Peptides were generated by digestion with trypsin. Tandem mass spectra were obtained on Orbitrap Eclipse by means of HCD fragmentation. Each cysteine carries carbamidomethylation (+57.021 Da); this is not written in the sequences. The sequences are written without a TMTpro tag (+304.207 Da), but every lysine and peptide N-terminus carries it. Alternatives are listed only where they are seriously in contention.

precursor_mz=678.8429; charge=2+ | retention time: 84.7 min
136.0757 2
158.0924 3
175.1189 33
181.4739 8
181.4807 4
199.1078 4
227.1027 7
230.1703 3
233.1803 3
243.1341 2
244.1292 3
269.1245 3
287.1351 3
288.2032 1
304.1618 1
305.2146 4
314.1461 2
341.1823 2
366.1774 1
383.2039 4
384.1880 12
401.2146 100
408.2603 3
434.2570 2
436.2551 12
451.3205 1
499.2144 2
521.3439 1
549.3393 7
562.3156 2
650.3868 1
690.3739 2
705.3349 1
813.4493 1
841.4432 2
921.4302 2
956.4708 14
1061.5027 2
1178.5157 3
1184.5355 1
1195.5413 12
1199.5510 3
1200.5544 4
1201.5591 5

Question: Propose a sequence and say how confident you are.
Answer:
1) MIEYDPER (confidence 0.99)

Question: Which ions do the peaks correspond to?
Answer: 175.1189 = y1, 304.1618 = y2, 401.2146 = y3, 921.4302 = y7, 436.2551 = b1, 549.3393 = b2, 841.4432 = b4, 956.4708 = b5, 158.0924 = y1-NH3, 287.1351 = y2-NH3, 383.2039 = y3-H2O, 384.1880 = y3-NH3, 499.2144 = y4-NH3, 408.2603 = a1, 521.3439 = a2, 650.3868 = a3, 813.4493 = a4, 199.1078 = internal-PE-CO, 227.1027 = internal-PE, 243.1341 = internal-IE, 136.0757 = imm. Y, 305.2146 = cleaved tag

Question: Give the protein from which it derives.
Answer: H/ACA ribonucleoprotein complex subunit DKC1 (DKC1, O60832, Homo sapiens), residues 204 to 211; the same sequence is also encoded elsewhere (other genes: 1).

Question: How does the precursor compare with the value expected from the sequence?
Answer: The error is -0.3 ppm, given a calculated m/z of 678.8431.

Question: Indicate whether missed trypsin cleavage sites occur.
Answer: Missed cleavages: none.

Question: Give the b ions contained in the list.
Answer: b1, b2, b4 and b5.